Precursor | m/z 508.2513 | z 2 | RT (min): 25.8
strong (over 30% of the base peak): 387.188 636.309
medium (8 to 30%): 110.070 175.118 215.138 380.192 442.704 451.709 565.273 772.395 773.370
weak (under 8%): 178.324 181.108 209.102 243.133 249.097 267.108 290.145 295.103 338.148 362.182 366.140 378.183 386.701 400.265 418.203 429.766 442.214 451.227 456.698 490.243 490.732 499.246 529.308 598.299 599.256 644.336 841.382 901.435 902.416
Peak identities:
110.070	imm H
175.118	y1
181.108	internal HA-CO
209.102	internal HA
215.138	a2
243.133	b2
249.097	internal EH-H2O
267.108	internal EH
290.145	y2
338.148	internal EHA
362.182	b3-H2O
378.183	y6-H2O++
380.192	b3
387.188	y6++
418.203	y3
442.704	y7-H2O++
451.227	b4
451.709	y7++
499.246	precursor-H2O++
565.273	y4
598.299	b5
636.309	y5
773.370	y6
841.382	b7
902.416	y7
Best hit: LEHAFQDR (99%)
Formula: C44H66N14O14; Calculated monoisotopic mass: 1014.4883 Da; Mass error: -0.2 ppm; Matched intensity: 88%; Backbone bonds with an ion: 7 of 7; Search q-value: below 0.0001; Measured neutral mass: 1014.488 Da; Cleavage: one end was not made by the enzyme; Residues whose order the peaks leave open: none

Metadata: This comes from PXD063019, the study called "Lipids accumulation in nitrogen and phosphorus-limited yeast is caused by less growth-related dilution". Species in the dataset: Yarrowia lipolytica and Rhodotorula toruloides. Sample conditions: strain: IFO0880; material: cells; method: label-free data-dependent acquisition, Orbitrap Fusion Lumos. The peptides come from proteins digested with trypsin. Fragmentation = HCD.